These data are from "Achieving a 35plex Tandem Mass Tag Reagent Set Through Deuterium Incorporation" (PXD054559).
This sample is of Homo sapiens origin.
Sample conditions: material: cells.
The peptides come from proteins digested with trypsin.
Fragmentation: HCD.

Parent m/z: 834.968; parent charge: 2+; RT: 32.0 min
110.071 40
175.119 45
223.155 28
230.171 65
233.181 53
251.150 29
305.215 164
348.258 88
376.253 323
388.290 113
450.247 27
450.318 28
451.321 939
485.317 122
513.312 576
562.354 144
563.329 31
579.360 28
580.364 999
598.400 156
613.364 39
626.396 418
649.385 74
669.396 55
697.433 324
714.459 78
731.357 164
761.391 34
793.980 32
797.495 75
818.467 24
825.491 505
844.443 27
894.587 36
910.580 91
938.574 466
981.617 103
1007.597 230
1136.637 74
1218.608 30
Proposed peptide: [TMTpro]-AHIAQLC[Trioxidation]EK[TMTpro] (0.90)
Modifications: a TMTpro tag on the N-terminus, trioxidation on C7 and a TMTpro tag on K9
Calculated monoisotopic mass: 1667.9162 Da
Matched intensity: 83%
Backbone bonds with an ion: 8 of 8
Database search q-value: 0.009
Measured neutral mass: 1667.921 Da
Fragment matches:
* 451.321 = y1
* 580.364 = y2
* 731.357 = y3
* 844.443 = y4
* 376.253 = b1
* 513.312 = b2
* 626.396 = b3
* 697.433 = b4
* 825.491 = b5
* 938.574 = b6
* 1218.608 = b8
* 562.354 = y2-H2O
* 348.258 = a1
* 485.317 = a2
* 598.400 = a3
* 797.495 = a5
* 910.580 = a6
* 223.155 = internal-HI-CO
* 251.150 = internal-HI
* 450.247 = internal-HIAQ
* 110.071 = Imm-H
* 305.215 = cleaved tag